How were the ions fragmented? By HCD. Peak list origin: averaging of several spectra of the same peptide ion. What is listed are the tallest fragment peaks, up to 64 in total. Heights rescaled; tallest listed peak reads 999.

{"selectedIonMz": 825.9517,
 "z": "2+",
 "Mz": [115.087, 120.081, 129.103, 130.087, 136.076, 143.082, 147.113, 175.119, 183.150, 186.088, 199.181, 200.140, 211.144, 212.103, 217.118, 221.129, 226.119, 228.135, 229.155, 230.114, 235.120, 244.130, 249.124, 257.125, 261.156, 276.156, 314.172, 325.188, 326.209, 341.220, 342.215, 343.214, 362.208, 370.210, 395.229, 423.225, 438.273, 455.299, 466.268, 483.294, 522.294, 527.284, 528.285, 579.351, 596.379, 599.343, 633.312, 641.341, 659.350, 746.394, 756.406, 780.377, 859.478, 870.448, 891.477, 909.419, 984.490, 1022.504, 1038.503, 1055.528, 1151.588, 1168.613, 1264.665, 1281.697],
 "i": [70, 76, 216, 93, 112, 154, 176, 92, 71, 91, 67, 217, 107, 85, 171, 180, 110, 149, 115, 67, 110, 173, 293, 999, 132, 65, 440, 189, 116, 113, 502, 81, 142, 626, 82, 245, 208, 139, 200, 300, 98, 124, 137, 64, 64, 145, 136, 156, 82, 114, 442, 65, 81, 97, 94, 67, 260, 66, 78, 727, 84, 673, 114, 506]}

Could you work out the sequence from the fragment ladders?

The neutral mass is 1649.889 Da for the 2+ precursor at m/z 825.9517.

y series | from C-terminus | start H2O + H+ (19.018):
y1 147.113: +128.095 = K
y2 276.156: +129.043 = E
y3 423.225: +147.069 = F
y4 522.294: +99.069 = V
y5 659.350: +137.056 = H
y6 756.406: +97.056 = P
y7 870.448: +114.042 = N
y8 984.490: +114.042 = N
y9 1055.528: +71.038 = A
y10 1168.613: +113.085 = L/I
y11 1281.697: +113.084 = L/I
What remains between the final y ion and the whole peptide (MH+)? 369.20 = a gap that this step does not resolve

b ladder (N-terminus first), start = proton (1.007):
b2 143.082: +142.075 = maybe A + A
b3 257.125: +114.043 = N
b4 370.210: +113.085 = L/I
b5 483.294: +113.084 = L/I
b6 596.379: +113.085 = L/I

The steps fix [142.075]NLLLANNPHVFEK, where a mass stands for residues that they leave open. Read L as L or I.

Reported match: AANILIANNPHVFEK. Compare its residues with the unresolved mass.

The gap of 142.075 is AA, calculated 142.074.
The peptide's calculated mass is 1649.889 Da.

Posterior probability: 99%
Peak identities:
  147.113 y1
  276.156 y2
  423.225 y3
  522.294 y4
  659.350 y5
  756.406 y6
  870.448 y7
  984.490 y8
  1055.528 y9
  1168.613 y10
  1281.697 y11
  143.082 b2
  257.125 b3
  370.210 b4
  483.294 b5
  596.379 b6
  129.103 y1-H2O
  130.087 y1-NH3
  1038.503 y9-NH3
  1151.588 y10-NH3
  1264.665 y11-NH3
  466.268 b5-NH3
  579.351 b6-NH3
  115.087 a2
  342.215 a4
  455.299 a5
  186.088 internal-AN
  200.140 internal-NI-CO
  212.103 internal-NP
  228.135 internal-NI
  235.120 internal-PH
  341.220 internal-NIL
  120.081 imm. F
  343.214 a4 isotope